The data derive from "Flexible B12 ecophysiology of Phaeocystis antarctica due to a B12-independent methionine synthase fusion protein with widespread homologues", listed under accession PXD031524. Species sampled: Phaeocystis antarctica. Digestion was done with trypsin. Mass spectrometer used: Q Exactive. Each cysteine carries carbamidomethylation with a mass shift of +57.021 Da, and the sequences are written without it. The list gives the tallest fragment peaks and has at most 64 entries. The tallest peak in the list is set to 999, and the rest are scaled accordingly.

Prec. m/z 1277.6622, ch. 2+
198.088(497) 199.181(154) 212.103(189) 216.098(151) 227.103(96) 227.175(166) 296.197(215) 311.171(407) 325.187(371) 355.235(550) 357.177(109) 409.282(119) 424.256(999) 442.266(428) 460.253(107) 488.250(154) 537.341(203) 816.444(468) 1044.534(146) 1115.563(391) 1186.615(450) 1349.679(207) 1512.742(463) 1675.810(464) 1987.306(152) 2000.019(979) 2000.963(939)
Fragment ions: 816.444: y8, 1044.534: y10, 1115.563: y11, 1186.615: y12, 1349.679: y13, 1512.742: y14, 1675.810: y15, 227.175: b2, 355.235: b3, 442.266: b4, 424.256: b4-H2O, 537.341: b5-H2O, 199.181: a2, 198.088: internal-QS-H2O, 212.103: internal-PN, 216.098: internal-QS, 325.187: internal-IPN, 488.250: internal-PNLY
Peptide: LIQSIPNLYYYAANNPSEATIAK
ID confidence: very likely
Chemical formula: C117H180N28O36
Theoretical neutral mass: 2553.3115 Da
Intensity explained: 67%
Backbone bonds with an ion: 10 of 22
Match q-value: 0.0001
Source protein: CobN/magnesium chelatase domain-containing protein (PANT1444_LOCUS16358, A0A7S0F2E2)
Protein positions: 12-34
Neutral mass: 2553.310 Da
Order taken from the database: I5-L8, P16-K23